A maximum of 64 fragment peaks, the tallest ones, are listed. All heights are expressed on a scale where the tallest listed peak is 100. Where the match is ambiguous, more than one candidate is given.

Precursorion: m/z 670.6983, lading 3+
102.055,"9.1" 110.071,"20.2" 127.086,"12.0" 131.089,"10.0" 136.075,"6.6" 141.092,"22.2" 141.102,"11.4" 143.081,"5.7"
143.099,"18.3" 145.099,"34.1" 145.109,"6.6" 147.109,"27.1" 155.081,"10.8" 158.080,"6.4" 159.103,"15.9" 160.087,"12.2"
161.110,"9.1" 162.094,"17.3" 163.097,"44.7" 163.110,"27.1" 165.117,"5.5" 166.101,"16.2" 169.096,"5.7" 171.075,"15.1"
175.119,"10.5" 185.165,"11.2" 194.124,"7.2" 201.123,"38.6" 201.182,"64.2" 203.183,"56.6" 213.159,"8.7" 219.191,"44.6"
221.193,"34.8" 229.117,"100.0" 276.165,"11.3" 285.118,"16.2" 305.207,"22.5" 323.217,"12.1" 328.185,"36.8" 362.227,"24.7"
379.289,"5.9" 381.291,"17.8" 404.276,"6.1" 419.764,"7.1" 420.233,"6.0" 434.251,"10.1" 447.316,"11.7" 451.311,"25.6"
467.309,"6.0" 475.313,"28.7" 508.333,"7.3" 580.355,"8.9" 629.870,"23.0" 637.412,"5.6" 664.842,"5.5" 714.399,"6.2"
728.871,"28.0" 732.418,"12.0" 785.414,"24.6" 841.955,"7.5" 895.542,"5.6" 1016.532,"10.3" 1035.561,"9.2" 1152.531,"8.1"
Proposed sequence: VEVILGAHRPNEDEK[iTRAQ8plex]
Conf.: 0.99
Modified residues: an iTRAQ 8-plex tag on K15
Molecular formula: C80[13C]7H144N25[15N]O28
Theoretical neutral mass: 2009.0849 Da
Intensity explained: 26%
Cleavages seen: 7 of 14
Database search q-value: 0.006
Source protein: Chymotrypsin-like elastase family member 1 (CELA1, A0A0V1G1I2)
Order taken from the database: V1-E2, G6-A7, H8-D13
Ions assigned:
102.055,"9.1"[imm. E] 110.071,"20.2"[imm. H] 127.086,"12.0"[unknown] 131.089,"10.0"[unknown] 136.075,"6.6"[unknown] 141.092,"22.2"[unknown] 141.102,"11.4"[unknown] 143.081,"5.7"[unknown]
143.099,"18.3"[unknown] 145.099,"34.1"[unknown] 145.109,"6.6"[unknown] 147.109,"27.1"[unknown] 155.081,"10.8"[unknown] 158.080,"6.4"[unknown] 159.103,"15.9"[unknown] 160.087,"12.2"[unknown]
161.110,"9.1"[unknown] 162.094,"17.3"[unknown] 163.097,"44.7"[unknown] 163.110,"27.1"[unknown] 165.117,"5.5"[unknown] 166.101,"16.2"[unknown] 169.096,"5.7"[unknown] 171.075,"15.1"[unknown]
175.119,"10.5"[unknown] 185.165,"11.2"[unknown] 194.124,"7.2"[unknown] 201.123,"38.6"[a2] 201.182,"64.2"[unknown] 203.183,"56.6"[unknown] 213.159,"8.7"[unknown] 219.191,"44.6"[unknown]
221.193,"34.8"[unknown] 229.117,"100.0"[b2] 276.165,"11.3"[unknown] 285.118,"16.2"[unknown] 305.207,"22.5"[unknown] 323.217,"12.1"[unknown] 328.185,"36.8"[b3] 362.227,"24.7"[unknown]
379.289,"5.9"[unknown] 381.291,"17.8"[unknown] 404.276,"6.1"[unknown] 419.764,"7.1"[unknown] 420.233,"6.0"[unknown] 434.251,"10.1"[unknown] 447.316,"11.7"[unknown] 451.311,"25.6"[y1]
467.309,"6.0"[unknown] 475.313,"28.7"[unknown] 508.333,"7.3"[unknown] 580.355,"8.9"[y2] 629.870,"23.0"[unknown] 637.412,"5.6"[unknown] 664.842,"5.5"[y8^2+] 714.399,"6.2"[unknown]
728.871,"28.0"[y10^2+] 732.418,"12.0"[unknown] 785.414,"24.6"[y11^2+] 841.955,"7.5"[y12^2+] 895.542,"5.6"[unknown] 1016.532,"10.3"[unknown] 1035.561,"9.2"[unknown] 1152.531,"8.1"[unknown]

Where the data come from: The specimen is from Trichinella pseudospiralis. Sample conditions: material: excretory-secretory products of muscle larvae; time: muscle larva stage; isolates mixed: USA, Australia, Russia (2 channels each). Digestion of the proteins employed trypsin. The spectra were recorded on Q Exactive.